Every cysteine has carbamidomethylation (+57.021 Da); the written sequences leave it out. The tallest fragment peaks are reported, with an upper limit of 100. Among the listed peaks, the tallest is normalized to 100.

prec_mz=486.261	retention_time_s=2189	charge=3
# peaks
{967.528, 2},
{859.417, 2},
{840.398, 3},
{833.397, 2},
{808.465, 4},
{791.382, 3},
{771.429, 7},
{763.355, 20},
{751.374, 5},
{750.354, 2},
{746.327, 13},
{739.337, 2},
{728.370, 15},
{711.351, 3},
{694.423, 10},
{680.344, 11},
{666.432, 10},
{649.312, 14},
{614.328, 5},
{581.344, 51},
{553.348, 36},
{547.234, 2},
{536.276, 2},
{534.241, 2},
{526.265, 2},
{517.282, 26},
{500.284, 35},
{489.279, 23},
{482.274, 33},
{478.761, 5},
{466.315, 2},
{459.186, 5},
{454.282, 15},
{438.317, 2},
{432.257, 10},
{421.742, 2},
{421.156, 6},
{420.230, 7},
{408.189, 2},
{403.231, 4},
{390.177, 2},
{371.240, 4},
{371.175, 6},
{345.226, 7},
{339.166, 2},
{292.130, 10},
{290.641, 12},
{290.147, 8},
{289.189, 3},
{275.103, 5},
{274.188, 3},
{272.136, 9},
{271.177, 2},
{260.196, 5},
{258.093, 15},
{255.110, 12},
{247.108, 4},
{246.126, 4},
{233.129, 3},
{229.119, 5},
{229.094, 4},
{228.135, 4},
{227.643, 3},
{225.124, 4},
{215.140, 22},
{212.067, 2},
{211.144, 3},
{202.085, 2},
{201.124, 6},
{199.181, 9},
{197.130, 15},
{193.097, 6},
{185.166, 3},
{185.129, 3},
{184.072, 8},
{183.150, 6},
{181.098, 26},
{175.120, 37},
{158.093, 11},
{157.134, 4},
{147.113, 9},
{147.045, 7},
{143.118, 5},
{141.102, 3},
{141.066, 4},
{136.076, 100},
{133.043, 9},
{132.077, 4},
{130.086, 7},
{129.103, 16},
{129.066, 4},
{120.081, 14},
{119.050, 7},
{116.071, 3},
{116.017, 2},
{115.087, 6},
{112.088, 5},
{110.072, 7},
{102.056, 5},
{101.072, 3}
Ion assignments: 175.120 y1, 345.226 y3, 432.257 y4, 489.279 y5, 649.312 y6, 763.355 y7, 272.136 b2, 482.274 b4, 581.344 b5, 694.423 b6, 808.465 b7, 158.093 y1-17, 271.177 y2-17, 746.327 y7-17, 859.417 y8-17, 255.110 b2-17, 233.129 b4-17(2+), 454.282 a4, 553.348 a5, 666.432 a6, 184.072 GSG-18 internal, 202.085 GSG internal, 466.315 RPIV internal, 112.088 immonium R-17, 133.043 immonium C(cam)
Match: DRPIVINCGSGLR
Probability correct: 99%
Close rivals: none in contention
Mods: only the fixed ones; Formula: C60H105N21O19S; Calculated mass: 1455.7616 Da; Explained intensity: 38%; Cleavages seen: 9 of 12; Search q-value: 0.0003; Protein: Rhodanese domain-containing protein (HMPREF9195_01707, A0AA87NT87); Precursor neutral mass: 1455.761 Da

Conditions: Digest: trypsin. Instrument = Q Exactive.